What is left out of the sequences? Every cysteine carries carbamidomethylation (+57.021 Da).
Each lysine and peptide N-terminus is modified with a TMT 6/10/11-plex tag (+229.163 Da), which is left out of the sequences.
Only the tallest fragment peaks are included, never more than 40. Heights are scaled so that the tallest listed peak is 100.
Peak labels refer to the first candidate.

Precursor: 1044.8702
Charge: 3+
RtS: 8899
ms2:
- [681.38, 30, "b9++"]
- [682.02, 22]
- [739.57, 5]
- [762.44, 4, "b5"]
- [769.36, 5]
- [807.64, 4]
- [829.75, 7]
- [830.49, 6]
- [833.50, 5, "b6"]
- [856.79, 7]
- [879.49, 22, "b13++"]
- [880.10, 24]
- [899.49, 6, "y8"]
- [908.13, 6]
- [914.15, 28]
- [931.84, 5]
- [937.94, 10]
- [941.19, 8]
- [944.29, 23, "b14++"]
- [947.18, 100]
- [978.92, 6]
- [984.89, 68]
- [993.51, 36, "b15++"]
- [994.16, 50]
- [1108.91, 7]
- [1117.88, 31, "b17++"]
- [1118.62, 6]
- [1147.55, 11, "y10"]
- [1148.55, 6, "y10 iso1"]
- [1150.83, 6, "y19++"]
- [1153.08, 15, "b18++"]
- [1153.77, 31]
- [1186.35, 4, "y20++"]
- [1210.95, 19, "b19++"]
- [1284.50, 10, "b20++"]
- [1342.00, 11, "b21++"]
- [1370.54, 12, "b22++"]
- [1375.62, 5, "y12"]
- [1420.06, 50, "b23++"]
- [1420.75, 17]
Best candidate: FENAAAGNKPEAVEVTFADFDGVLY
Estimated confidence: almost certain
Error: +1.0 ppm
Explained intensity: 42%
Backbone bonds with an ion: 13 of 24
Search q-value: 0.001
Protein: Actin-related protein 2/3 complex subunit 2 (ARPC2, O15144)
Position in protein: 19-43
Protein's organism: Homo sapiens
Specificity: one end was not made by the enzyme

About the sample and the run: Sample species: Homo sapiens. Sample conditions: fraction: 5. Digestion protease: trypsin. Fragmentation was carried out by CID, with Orbitrap Fusion Lumos as the instrument. Fragment masses are of low resolution, good to about 0.5 m/z.